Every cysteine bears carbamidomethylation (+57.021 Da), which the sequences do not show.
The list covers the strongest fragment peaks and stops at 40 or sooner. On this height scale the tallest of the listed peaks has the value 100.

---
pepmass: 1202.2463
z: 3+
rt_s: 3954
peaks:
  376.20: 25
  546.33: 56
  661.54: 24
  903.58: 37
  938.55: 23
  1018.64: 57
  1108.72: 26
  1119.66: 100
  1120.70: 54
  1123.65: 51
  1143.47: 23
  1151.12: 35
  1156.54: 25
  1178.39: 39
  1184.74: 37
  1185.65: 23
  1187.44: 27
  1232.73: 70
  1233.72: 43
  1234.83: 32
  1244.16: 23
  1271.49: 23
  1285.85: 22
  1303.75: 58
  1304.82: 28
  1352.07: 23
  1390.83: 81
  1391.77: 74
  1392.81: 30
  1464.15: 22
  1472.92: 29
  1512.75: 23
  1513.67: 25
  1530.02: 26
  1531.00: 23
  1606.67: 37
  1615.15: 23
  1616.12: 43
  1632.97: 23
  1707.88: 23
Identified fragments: {"y10": 1119.66, "y13": 1390.83, "y13 iso1": 1391.77, "y11": 1232.73, "y12": 1303.75, "y9": 1018.64, "y5": 546.33, "y10 iso1": 1120.70, "y11 iso1": 1233.72, "b23-H2O++": 1178.39, "y8": 903.58, "b28++": 1472.92, "y12 iso1": 1304.82, "b23++": 1187.44, "y3": 376.20, "b15-NH3 iso1": 1513.67, "b12-NH3": 1156.54, "y6": 661.54, "b26++": 1352.07, "y17++": 938.55, "b31++": 1615.15, "y15": 1632.97, "b15-NH3": 1512.75, "b28-H2O++ or b28-NH3++": 1464.15}
Plausible peptides:
1. QAGNTGTQDKATDLQSIQDEISALTDEIDGISNR	0.90
Modified residues: none | Chemical formula: C146H242N44O62 | Monoisotopic mass: 3603.7136 Da | Mass error: +1.0 ppm | Intensity explained: 67% | Backbone bonds with an ion: 11 of 33 | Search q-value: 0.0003 | Organism: Bacillus subtilis | Neutral mass: 3603.717 Da | Termini: one end was not made by the enzyme | Order not shown by the fragments: Q1-I17, Q18-D19, E20-I21, E27-I28, G30-I31, S32-R34

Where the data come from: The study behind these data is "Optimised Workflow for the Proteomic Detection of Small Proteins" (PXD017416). Biological source: Bacillus subtilis subsp. subtilis str. 168. Recorded for this sample: strain: 168 trp+; material: cells (intracellular proteins); extract: Arg-C digest; method: LTQ Orbitrap Elite, CID. Fragmentation type: CID. MS2 resolution: low (0.5 m/z tolerance).